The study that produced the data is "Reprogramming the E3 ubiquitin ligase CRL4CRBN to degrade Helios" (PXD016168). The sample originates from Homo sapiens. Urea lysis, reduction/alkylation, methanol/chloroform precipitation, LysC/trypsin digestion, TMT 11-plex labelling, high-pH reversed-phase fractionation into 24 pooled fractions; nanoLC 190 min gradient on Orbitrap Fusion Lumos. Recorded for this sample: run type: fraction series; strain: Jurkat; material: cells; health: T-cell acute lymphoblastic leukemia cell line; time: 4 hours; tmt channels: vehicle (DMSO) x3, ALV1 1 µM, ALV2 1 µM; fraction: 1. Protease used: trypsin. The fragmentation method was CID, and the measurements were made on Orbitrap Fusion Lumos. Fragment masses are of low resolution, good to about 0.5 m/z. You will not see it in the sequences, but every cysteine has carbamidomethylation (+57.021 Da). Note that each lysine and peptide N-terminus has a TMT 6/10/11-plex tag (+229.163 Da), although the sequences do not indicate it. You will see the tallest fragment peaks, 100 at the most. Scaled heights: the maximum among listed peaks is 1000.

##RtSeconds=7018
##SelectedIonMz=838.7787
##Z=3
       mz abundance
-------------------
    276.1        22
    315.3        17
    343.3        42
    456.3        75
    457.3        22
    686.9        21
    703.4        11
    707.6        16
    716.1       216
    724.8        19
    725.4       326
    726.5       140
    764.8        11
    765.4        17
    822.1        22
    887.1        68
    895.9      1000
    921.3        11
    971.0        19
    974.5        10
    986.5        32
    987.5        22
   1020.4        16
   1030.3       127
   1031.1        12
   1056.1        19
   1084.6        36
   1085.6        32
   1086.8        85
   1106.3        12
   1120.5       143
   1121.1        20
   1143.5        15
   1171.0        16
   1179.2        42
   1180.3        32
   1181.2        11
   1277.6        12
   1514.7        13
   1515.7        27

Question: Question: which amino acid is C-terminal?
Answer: R, arginine.

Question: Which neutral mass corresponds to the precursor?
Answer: The neutral mass is 2513.314 Da, from (m/z − 1.00728) × 3.

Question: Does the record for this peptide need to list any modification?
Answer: No reportable modification.

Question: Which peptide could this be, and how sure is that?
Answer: ILPGDPFDNSSRPSQVVAETR - almost certain

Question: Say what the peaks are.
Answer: 276.1: y2+; 986.5: y9+; 716.1: y13++; 895.9: y16++; 1030.3: y19++; 1086.8: y20++; 343.3: b1+; 456.3: b2+; 725.4: b5+; 1084.6: b8+; 686.9: b11++; 1120.5: b19++; 457.3: b2+ iso1; 726.5: b5+ iso1; 987.5: y9+ iso1; 1085.6: b8+ iso1